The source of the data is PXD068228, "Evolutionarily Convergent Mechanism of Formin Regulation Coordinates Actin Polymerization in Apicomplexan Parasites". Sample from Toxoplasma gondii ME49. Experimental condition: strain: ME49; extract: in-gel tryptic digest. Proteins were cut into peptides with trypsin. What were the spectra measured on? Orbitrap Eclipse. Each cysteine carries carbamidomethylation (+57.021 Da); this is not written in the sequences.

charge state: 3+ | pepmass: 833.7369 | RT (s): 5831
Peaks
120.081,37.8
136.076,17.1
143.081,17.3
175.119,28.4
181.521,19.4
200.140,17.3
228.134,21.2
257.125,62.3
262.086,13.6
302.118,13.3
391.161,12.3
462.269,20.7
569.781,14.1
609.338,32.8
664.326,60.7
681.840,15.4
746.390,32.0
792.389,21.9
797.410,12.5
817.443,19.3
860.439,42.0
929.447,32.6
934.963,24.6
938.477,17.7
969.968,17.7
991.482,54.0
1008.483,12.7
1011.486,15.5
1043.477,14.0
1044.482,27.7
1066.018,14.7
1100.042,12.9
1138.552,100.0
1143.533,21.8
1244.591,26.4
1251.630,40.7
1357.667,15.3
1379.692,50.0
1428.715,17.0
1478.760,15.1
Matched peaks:
ion	m/z
y1	175.119
y4	462.269
y5	609.338
y6	746.390
y7	860.439
y8	991.482
y9	1138.552
y9 2+	569.781
y10	1251.630
y11	1379.692
y12	1478.760
y15 2+	934.963
y16 2+	1008.483
b2	143.081
b3	257.125
y11-NH3 2+	681.840
int NL-CO	200.140
int NL	228.134
int NM[Oxidation]	262.086
int FEN	391.161
Imm-F	120.081
Putative peptide: AANLNM[Oxidation]FENVQIFMNHFSTVR
Est. probability: 99%
Other candidates: none found
Matched intensity: 63%
Measured neutral mass: 2498.189 Da
Residues whose order the peaks leave open: L4-N5, F7-N9, S18-V20